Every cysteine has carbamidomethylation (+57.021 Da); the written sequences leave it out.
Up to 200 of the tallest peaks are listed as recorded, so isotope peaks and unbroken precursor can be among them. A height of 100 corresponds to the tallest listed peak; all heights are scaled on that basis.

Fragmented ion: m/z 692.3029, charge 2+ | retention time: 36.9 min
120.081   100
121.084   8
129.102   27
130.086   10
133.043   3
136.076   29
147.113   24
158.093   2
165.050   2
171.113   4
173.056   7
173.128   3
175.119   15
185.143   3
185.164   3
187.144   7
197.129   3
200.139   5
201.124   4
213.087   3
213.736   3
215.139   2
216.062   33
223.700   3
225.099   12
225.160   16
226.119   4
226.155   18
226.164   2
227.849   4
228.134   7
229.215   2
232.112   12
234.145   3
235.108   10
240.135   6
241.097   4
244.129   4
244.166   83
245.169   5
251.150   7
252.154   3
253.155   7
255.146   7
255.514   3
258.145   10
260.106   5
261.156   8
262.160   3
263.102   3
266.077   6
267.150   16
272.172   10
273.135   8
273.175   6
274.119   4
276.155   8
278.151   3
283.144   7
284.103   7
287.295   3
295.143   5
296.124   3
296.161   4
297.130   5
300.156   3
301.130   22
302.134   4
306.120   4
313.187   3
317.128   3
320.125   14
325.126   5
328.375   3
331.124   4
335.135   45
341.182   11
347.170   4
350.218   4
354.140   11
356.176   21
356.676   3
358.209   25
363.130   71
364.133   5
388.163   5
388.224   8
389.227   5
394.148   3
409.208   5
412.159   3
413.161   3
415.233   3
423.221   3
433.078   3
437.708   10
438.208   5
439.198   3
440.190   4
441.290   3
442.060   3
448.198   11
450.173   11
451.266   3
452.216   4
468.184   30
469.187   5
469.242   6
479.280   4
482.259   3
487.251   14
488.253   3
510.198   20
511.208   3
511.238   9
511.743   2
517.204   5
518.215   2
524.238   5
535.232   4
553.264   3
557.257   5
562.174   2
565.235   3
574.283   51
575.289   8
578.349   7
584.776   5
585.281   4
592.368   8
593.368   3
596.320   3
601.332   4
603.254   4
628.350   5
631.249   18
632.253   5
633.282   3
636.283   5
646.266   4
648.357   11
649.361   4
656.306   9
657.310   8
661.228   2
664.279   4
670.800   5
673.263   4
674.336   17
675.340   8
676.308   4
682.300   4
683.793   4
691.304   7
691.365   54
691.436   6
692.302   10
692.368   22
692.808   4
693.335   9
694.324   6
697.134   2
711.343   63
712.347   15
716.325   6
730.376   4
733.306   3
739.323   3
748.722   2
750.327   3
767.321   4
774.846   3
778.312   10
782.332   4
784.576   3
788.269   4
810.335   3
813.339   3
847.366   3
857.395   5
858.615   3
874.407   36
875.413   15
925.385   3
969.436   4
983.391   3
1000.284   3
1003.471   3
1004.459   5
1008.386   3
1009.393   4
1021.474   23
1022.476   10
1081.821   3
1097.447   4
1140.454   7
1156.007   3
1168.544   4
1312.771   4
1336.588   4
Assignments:
120.081 imm F
121.084 imm F isotope
129.102 y1-18
130.086 y1-17
136.076 imm Y
147.113 y1
216.062 b2
225.099 internal-HS
226.155 y2-18
235.108 internal-DF-28
244.166 y2
245.169 y2 isotope
263.102 internal-DF
267.150 internal-FF-28
273.135 internal-YH-28
295.143 internal-FF
301.130 internal-YH
302.134 internal-YH isotope
331.124 internal-SEN
335.135 a3
341.182 y3-17
347.170 y6-18^2
354.140 internal-HSE
356.176 y6^2
356.676 y6^2 isotope
358.209 y3
363.130 b3
364.133 b3 isotope
388.163 internal-YHS
437.708 y7^2
438.208 y7^2 isotope
448.198 internal-FYH
468.184 internal-HSEN
469.187 internal-HSEN isotope
469.242 y4-18
487.251 y4
488.253 y4 isotope
510.198 b4
511.238 y8^2
511.743 y8^2 isotope
517.204 internal-YHSE
535.232 internal-FYHS
557.257 y5-17
574.283 y5
575.289 y5 isotope
584.776 y9^2
585.281 y9^2 isotope
633.282 y10-18^2
673.263 b5
683.793 p-17^2
692.302 p^2
692.808 p^2 isotope
711.343 y6
712.347 y6 isotope
874.407 y7
875.413 y7 isotope
1003.471 y8-18
1008.386 b8-18
1021.474 y8
1022.476 y8 isotope
1168.544 y9
Suggested sequence: [+43.0058]-GDFFYHSENPK
Confidence in the match: 0.99
PTMs: carbamylation on the N-terminus | Mass error: +1.5 ppm | Explained intensity: 58% | Bonds covered: 9 of 10 | Protein match: Transmembrane protein 43 (TMEM43, Q9BTV4) | Residues: 222-232 | Taxon: Homo sapiens | Measured neutral mass: 1382.591 Da | Order not shown by the fragments: G1-D2

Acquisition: Sample: Homo sapiens. Sample conditions: clinical group: histologically normal; time: adult; material: monocytes; extract: basic reversed-phase peptide fractionation; method: basic reversed-phase fractionation, LTQ Orbitrap Elite; fraction: 19. The digestion used trypsin. How were the ions fragmented? By HCD.